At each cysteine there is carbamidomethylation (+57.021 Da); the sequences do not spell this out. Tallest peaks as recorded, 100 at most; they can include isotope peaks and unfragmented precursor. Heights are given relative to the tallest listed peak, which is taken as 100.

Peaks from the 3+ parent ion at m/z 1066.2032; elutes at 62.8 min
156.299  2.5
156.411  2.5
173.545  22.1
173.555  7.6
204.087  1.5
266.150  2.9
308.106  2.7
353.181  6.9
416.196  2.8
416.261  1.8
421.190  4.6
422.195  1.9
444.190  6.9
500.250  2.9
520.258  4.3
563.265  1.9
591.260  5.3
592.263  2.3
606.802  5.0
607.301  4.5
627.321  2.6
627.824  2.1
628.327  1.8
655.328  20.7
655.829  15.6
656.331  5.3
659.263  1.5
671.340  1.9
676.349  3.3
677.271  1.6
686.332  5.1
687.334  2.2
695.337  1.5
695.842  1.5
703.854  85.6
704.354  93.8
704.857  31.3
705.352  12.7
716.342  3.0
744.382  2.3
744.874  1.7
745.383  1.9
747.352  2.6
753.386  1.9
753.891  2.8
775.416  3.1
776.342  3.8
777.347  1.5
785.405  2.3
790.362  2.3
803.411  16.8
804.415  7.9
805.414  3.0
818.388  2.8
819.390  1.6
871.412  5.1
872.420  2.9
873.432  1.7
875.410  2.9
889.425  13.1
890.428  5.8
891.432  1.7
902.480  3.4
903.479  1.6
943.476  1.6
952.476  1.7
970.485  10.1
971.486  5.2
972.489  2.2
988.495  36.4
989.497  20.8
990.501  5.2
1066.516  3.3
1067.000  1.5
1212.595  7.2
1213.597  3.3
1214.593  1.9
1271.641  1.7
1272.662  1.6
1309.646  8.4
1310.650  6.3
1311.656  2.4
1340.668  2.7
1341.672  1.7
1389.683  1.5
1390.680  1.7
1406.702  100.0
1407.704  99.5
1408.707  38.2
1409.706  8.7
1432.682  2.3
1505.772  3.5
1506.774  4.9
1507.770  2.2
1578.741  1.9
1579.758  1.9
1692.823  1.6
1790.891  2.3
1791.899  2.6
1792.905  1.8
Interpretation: VLSGSSSEAAVPSVCFLVPPPNQEAQEAVAR, probability 0.90
Modified residues: only the fixed ones
Molecular formula: C138H222N38O47S
Error: +0.2 ppm
Share of listed intensity explained: 83%
Cleavages seen: 11 of 30
Protein match: Plectin (Plec, Q9QXS1)
Residues: 986-1016
Organism: Mus musculus
Neutral mass: 3195.588 Da
Order taken from the database: V1-E8, P12-V14, C15-F16, P21-E27, A28-R31
Labelled peaks:
416.261 → y4
1212.595 → y11
606.802 → y11^2
1309.646 → y12
655.328 → y12^2
1406.702 → y13
703.854 → y13^2
1505.772 → y14
753.386 → y14^2
747.352 → b8
818.388 → b9
889.425 → b10
988.495 → b11
1271.641 → b14
1578.741 → b16
1790.891 → b18
1389.683 → y13-NH3
695.337 → y13-NH3^2
744.382 → y14-H2O^2
744.874 → y14-NH3^2
871.412 → b10-H2O
970.485 → b11-H2O
308.106 → internal-CF
421.190 → internal-CFL
444.190 → internal-PSVC
520.258 → internal-VCFL
591.260 → internal-PSVCF
422.195 → internal-CFL iso1
592.263 → internal-PSVCF iso1
607.301 → y11^2 iso1
655.829 → y12^2 iso1
656.331 → y12^2 iso2
695.842 → y13-NH3^2 iso1
704.354 → y13^2 iso1
704.857 → y13^2 iso2
705.352 → y13^2 iso3
753.891 → y14^2 iso1
819.390 → b9 iso1
872.420 → b10-H2O iso1
890.428 → b10 iso1
891.432 → b10 iso2
971.486 → b11-H2O iso1
972.489 → b11-H2O iso2
989.497 → b11 iso1
990.501 → b11 iso2
1213.597 → y11 iso1
1214.593 → y11 iso2
1310.650 → y12 iso1
1311.656 → y12 iso2
1390.680 → y13-NH3 iso1
1407.704 → y13 iso1
1408.707 → y13 iso2
1409.706 → y13 iso3
1506.774 → y14 iso1
1507.770 → y14 iso2
1791.899 → b18 iso1
1792.905 → b18 iso2

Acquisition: Biological source: Mus musculus. The study tests whether monoclonal anti-citrullinated protein antibodies from rheumatoid arthritis patients are pathogenic or protective in mouse arthritis models. For this dataset, proteins from LPS-stimulated mouse macrophages were immunoprecipitated with biotinylated monoclonal antibodies (E4, the L2 antibody and the E4 mutant) to compare which proteins each antibody binds. Recorded for this sample: material: macrophage protein extract; treatment: LPS stimulation overnight; dose: 500 ng/ml LPS; extract: immunoprecipitation with biotinylated monoclonal antibody. Enzymatic digestion was performed using trypsin. MS2 spectra: HCD, acquired on Orbitrap Fusion Lumos.